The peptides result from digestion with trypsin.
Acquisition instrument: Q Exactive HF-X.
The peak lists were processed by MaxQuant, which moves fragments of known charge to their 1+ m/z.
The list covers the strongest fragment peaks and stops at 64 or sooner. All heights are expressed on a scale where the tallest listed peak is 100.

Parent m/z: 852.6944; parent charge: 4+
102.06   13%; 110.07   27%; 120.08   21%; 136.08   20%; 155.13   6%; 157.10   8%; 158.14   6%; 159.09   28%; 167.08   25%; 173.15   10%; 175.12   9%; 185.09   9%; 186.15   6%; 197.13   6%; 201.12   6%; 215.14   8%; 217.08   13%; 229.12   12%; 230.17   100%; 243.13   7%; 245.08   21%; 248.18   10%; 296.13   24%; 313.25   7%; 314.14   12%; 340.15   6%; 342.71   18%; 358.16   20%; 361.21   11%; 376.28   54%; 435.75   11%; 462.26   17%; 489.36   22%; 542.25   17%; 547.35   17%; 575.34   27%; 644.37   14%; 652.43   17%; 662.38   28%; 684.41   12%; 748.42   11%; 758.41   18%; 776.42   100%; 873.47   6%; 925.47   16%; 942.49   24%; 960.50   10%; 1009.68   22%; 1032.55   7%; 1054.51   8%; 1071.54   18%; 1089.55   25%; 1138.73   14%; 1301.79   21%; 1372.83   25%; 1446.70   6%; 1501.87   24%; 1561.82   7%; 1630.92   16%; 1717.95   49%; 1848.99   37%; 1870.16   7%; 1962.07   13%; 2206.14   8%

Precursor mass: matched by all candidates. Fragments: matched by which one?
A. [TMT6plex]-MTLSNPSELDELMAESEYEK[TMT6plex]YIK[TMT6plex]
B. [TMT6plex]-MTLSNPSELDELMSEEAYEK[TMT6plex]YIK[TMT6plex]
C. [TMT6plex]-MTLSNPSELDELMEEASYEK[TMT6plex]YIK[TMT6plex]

(B)

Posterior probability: 99%
Peak identities: 230.17: whole tag, 776.42: b5, 376.28: y1, 1717.95: y10, 1848.99: y11, 662.38: b4, 575.34: b3, 167.08: internal PS-H2O, 1089.55: b8, 1372.83: y7, 942.49: b7-H2O, 296.13: internal PSE-H2O, 1501.87: y8, 489.36: y2, 1009.68: y4, 1301.79: y6, 245.08: internal DE, 358.16: internal ELD, 136.08: imm. Y, 1071.54: b8-H2O, 758.41: b5-H2O, 547.35: a3, 462.26: b2, 542.25: internal PSELD, 652.43: y3, 1630.92: y9, 1138.73: y5, 644.37: b4-H2O, 102.06: imm. E, 217.08: internal SE, 1962.07: y12, 229.12: internal LD, 314.14: internal PSE, 748.42: a5, 361.21: b1, 960.50: b7, 185.09: internal PS, 215.14: internal TL, 2206.14: y14, 157.10: internal PS-CO, 243.13: internal EL, 1446.70: b11, 873.47: b6, 340.15: internal ELD-H2O, 197.13: internal TL-H2O, 201.12: internal LS